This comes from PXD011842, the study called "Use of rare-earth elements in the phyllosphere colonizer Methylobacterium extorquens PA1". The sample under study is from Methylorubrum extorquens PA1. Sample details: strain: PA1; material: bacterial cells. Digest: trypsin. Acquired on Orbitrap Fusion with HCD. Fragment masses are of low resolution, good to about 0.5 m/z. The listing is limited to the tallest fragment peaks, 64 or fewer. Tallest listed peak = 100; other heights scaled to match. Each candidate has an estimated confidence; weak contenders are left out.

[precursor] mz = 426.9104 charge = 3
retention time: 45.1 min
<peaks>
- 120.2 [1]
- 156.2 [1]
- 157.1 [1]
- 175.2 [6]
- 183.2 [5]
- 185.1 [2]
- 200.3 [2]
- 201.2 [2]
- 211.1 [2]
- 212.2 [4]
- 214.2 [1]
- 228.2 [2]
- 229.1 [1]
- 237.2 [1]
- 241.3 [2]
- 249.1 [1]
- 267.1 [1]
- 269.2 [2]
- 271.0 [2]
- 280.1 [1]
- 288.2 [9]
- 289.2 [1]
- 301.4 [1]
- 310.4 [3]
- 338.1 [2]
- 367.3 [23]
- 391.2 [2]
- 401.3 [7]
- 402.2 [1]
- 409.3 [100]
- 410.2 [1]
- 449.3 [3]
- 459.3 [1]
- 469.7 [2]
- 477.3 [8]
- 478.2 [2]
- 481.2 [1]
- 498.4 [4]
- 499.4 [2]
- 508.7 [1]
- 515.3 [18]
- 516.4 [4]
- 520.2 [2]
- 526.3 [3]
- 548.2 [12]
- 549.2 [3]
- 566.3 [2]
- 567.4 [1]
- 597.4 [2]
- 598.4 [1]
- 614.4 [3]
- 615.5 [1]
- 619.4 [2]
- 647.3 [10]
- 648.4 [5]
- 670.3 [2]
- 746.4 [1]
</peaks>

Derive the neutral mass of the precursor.
1277.709 Da, i.e. (m/z − 1.00728) × 3.

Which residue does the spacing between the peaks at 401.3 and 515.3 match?
It works out to 114.0, which fits asparagine (N) (residue mass 114.0).

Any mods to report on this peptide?
Nope.

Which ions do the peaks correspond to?
175.2	y1+ +R
288.2	y2+ +L
401.3	y3+ +I
515.3	y4+ +N
614.4	y5+ +V
526.3	y9++
498.4	y4-NH3+
211.1	b2-H2O+
477.3	b4-H2O+
548.2	b5-H2O+
647.3	b6-H2O+
402.2	y3+ isotope
478.2	b4-H2O+ isotope
499.4	y4-NH3+ isotope
516.4	y4+ isotope
549.2	b5-H2O+ isotope
615.5	y5+ isotope
648.4	b6-H2O+ isotope

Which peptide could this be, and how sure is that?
{"EVEHAVVNILR": 0.99}

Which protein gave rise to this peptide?
Putative ATP-independent RNA helicase, DEAD/DEAH-box family protein (TK0001_0872, A0A2N9AJF3), residues 228 to 238 (not unique: other genes encoding it, 1).

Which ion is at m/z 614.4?
That peak, m/z 614.4, is y5+: the last 5 residues (VNILR), charge 1+.

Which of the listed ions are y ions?
y1, y2, y3, y4, y5 and y9.